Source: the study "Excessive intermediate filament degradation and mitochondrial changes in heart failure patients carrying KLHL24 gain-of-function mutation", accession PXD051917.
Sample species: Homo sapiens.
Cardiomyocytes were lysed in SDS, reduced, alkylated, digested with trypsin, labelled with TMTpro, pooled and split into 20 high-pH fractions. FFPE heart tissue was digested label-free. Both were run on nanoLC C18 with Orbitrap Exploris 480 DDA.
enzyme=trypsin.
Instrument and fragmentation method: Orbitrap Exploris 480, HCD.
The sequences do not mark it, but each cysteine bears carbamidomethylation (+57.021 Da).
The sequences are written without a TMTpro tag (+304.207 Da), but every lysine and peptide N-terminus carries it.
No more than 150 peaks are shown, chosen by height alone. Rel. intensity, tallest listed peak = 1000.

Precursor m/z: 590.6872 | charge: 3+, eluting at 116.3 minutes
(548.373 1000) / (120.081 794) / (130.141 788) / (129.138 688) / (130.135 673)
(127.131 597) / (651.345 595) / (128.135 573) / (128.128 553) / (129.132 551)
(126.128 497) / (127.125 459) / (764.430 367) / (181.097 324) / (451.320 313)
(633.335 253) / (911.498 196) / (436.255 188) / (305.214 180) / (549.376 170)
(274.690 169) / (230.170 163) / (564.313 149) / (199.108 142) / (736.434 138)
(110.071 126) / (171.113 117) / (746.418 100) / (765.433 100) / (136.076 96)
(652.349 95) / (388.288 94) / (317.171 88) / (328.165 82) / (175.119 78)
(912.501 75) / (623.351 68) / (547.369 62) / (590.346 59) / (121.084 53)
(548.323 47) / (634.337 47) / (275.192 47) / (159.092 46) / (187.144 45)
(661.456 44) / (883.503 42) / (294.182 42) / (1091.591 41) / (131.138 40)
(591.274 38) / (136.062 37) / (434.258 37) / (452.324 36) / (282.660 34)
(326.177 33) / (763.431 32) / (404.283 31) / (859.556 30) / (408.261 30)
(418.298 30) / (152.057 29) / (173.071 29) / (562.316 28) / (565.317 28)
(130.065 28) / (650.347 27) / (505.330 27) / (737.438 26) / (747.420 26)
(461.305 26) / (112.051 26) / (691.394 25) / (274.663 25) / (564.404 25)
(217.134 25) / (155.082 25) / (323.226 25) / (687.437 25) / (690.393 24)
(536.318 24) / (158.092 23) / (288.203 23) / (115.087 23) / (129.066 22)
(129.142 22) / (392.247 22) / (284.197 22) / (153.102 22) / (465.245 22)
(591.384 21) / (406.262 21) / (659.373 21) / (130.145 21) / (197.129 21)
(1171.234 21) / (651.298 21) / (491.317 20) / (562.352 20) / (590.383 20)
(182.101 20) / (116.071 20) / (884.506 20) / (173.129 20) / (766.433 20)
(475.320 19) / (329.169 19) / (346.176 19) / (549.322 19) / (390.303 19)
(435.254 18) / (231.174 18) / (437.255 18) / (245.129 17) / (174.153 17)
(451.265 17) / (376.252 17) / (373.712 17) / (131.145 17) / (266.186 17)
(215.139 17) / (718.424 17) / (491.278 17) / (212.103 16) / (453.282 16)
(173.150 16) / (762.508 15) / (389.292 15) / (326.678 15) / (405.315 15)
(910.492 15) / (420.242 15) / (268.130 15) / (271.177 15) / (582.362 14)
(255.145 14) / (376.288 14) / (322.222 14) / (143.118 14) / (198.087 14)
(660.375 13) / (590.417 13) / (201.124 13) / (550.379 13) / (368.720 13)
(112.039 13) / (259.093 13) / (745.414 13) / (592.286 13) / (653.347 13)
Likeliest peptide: MQSIFPTIPK (0.99)
PTMs: only the fixed ones
Chemical formula: C70[13C]14H138N14[15N]4O20S
Backbone bonds with an ion: 9 of 9
Species: Homo sapiens
Residues whose order the peaks leave open: none
Matched peaks: 451.320 y1, 548.373 y2, 274.690 y2^2, 661.456 y3, 762.508 y4, 859.556 y5, 436.255 b1, 564.313 b2, 651.345 b3, 764.430 b4, 911.498 b5, 633.335 b3-H2O, 746.418 b4-H2O, 1091.591 b7-H2O, 408.261 a1, 536.318 a2, 623.351 a3, 736.434 a4, 883.503 a5, 171.113 internal-PT-CO, 173.129 internal-SI-CO, 181.097 internal-PT-H2O, 187.144 internal-TI-CO, 197.129 internal-TI-H2O, 199.108 internal-PT, 201.124 internal-SI, 215.139 internal-TI, 217.134 internal-FP-CO, 245.129 internal-FP, 328.165 internal-FPT-H2O, 346.176 internal-FPT, 120.081 imm F, 305.214 intact tag, 126.128 tag reporter, 127.125 tag reporter, 127.131 tag reporter, 128.128 tag reporter, 128.135 tag reporter, 129.132 tag reporter, 129.138 tag reporter, 129.142 tag reporter, 130.135 tag reporter, 130.141 tag reporter, 130.145 tag reporter, 131.138 tag reporter, 131.145 tag reporter, 121.084 imm F M+1, 182.101 internal-PT-H2O M+1, 275.192 y2^2 M+1, 329.169 internal-FPT-H2O M+1, 437.255 b1 M+1, 452.324 y1 M+1, 549.376 y2 M+1, 550.379 y2 M+2, 565.317 b2 M+1, 634.337 b3-H2O M+1, 652.349 b3 M+1, 653.347 b3 M+2, 737.438 a4 M+1, 747.420 b4-H2O M+1, 765.433 b4 M+1, 766.433 b4 M+2, 884.506 a5 M+1, 912.501 b5 M+1